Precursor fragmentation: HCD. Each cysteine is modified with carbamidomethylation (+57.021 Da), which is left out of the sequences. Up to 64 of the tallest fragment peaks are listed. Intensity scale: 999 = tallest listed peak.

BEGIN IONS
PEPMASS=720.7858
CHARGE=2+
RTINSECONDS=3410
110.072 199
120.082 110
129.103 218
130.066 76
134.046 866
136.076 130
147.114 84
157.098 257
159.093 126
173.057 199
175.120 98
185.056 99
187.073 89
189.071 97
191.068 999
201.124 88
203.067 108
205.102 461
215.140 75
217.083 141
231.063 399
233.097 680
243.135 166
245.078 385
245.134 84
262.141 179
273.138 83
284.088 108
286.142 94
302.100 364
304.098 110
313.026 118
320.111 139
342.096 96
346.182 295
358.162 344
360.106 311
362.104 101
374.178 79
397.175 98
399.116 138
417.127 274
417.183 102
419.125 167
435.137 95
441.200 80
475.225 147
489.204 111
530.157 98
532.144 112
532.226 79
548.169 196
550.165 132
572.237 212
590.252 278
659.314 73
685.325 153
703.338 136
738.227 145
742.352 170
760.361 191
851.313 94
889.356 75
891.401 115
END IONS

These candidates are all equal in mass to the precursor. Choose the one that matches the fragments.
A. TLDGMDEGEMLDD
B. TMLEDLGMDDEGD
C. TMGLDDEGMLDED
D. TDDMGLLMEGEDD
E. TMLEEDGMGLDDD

B

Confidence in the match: 99%
Annotation:
mz,ion
134.046,y(1)
173.057,y(2)-H2O
187.073,EG internal
189.071,GM internal
191.068,y(2)
203.067,DD-CO internal
205.102,a(2)
215.140,LE-CO internal
217.083,ED-CO internal
231.063,DD internal
233.097,b(2)
243.135,LE internal
245.078,ED internal
245.134,ML internal
286.142,DLG internal
302.100,y(3)-H2O
304.098,GMD internal
320.111,y(3)
342.096,DDE-H2O internal
346.182,b(3)
358.162,LED internal
360.106,DDE internal
362.104,MDD internal
374.178,MLE internal
417.127,y(4)-H2O
417.183,DLGM internal
419.125,GMDD internal
435.137,y(4)
475.225,b(4)
489.204,MLED internal
550.165,y(5)
572.237,b(5)-H2O
590.252,b(5)
685.325,b(6)-H2O
703.338,b(6)
738.227,y(7)
742.352,b(7)-H2O
760.361,b(7)
851.313,y(8)
891.401,b(8)